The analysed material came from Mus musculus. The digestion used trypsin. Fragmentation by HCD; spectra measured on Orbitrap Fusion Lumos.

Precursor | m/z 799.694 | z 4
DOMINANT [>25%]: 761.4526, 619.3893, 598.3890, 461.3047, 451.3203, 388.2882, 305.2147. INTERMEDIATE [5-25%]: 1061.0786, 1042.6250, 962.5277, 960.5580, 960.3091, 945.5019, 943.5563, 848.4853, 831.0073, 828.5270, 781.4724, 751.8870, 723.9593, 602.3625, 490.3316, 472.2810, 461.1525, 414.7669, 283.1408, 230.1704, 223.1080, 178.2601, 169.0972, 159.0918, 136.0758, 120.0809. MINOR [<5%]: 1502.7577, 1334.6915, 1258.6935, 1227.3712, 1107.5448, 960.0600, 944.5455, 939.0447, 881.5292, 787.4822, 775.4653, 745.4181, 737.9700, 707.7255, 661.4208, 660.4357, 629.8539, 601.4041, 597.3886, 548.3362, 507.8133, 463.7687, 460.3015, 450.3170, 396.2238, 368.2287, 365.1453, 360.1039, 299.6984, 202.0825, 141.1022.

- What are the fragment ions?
  y2 at 598.3890, y1 at 451.3203, b2 at 619.3893, y3 at 761.4526, intact tag at 305.2147, y4 at 848.4853, immonium Y at 136.0758, y5 at 962.5277, int(PAN) at 283.1408, b8²⁺ at 781.4724, b13²⁺ at 1061.0786, b2-NH3 at 602.3625, immonium W at 159.0918, int(PANLK(tmtpro)D) at 943.5563, immonium F at 120.0809, b9²⁺ at 831.0073, int(PANLK(tmtpro)) at 828.5270, b7²⁺ at 723.9593, int(PA) at 169.0972, y5-NH3 at 945.5019, int(TDED) at 461.1525, int(NS) at 202.0825, int(NLK(tmtpro)D) at 775.4653, int(PA-CO) at 141.1022, int(PANL) at 396.2238, b11²⁺ at 939.0447, int(K(tmtpro)D) at 548.3362, int(DED) at 360.1039, b13³⁺ at 707.7255, y2²⁺ at 299.6984, b10²⁺ at 881.5292, int(K(tmtpro)PA) at 601.4041, int(LK(tmtpro)D) at 661.4208, int(NSY) at 365.1453, int(NLK(tmtpro)) at 660.4357, b14³⁺ at 745.4181, b4 at 787.4822

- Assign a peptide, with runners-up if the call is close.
  1. WK(tmtpro)PANLK(tmtpro)DVTDEDLNSYFK(tmtpro) (0.99)

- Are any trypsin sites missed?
  The enzyme failed to cut after K7, giving a count of 1.

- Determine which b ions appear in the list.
  b2, b4, b7, b8, b9, b10, b11, b13 and b14.

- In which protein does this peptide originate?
  3-hydroxyisobutyryl-CoA hydrolase, mitochondrial (Hibch, Q8QZS1), residues 358 to 376.